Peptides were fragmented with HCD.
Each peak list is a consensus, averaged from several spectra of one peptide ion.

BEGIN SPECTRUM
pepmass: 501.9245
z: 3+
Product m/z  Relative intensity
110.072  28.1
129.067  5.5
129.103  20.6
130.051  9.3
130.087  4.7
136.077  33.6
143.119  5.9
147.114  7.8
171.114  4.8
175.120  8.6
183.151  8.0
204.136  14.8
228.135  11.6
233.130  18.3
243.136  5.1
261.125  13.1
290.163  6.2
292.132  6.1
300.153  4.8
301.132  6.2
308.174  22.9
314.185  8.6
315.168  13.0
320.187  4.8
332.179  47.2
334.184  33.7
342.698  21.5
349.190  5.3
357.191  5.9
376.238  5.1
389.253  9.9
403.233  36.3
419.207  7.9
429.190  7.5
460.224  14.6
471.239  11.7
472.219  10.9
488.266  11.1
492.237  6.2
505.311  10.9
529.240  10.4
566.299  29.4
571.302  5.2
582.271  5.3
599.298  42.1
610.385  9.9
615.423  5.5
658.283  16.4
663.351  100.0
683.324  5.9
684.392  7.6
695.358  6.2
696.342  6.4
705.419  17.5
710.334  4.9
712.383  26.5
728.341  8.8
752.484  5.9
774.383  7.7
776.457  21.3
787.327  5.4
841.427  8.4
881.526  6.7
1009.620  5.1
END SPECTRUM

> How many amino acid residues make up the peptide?
Length: 13 residues.

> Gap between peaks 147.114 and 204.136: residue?
The residue mass of glycine (G) is 57.021, which matches the gap of 57.022.

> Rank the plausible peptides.
GLHYQLEPYAQGK, 0.99

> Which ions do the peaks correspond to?
- y1, 147.114
- y2, 204.136
- y4, 403.233
- y5, 566.299
- y6, 663.351
- y6++, 332.179
- b2, 171.114
- b3, 308.174
- b4, 471.239
- b5, 599.298
- b5++, 300.153
- b6, 712.383
- b7, 841.427
- y1-H2O, 129.103
- y1-NH3, 130.087
- y3-H2O, 314.185
- y3-NH3, 315.168
- y7-H2O, 774.383
- b3-H2O, 290.163
- b5-NH3, 582.271
- b6-NH3, 695.358
- a2, 143.119
- a5, 571.302
- a6, 684.392
- int(PY-CO), 233.130
- int(LE), 243.136
- int(PY), 261.125
- int(YQ), 292.132
- int(HY), 301.132
- int(HYQ), 429.190
- int(PYAQ), 460.224
- immonium H, 110.072
- immonium Y, 136.077

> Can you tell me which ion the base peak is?
The ion y6 gives the peak at m/z 663.351; it corresponds to the last 6 residues (PYAQGK), charge 1+.

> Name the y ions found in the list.
y1, y2, y4, y5 and y6.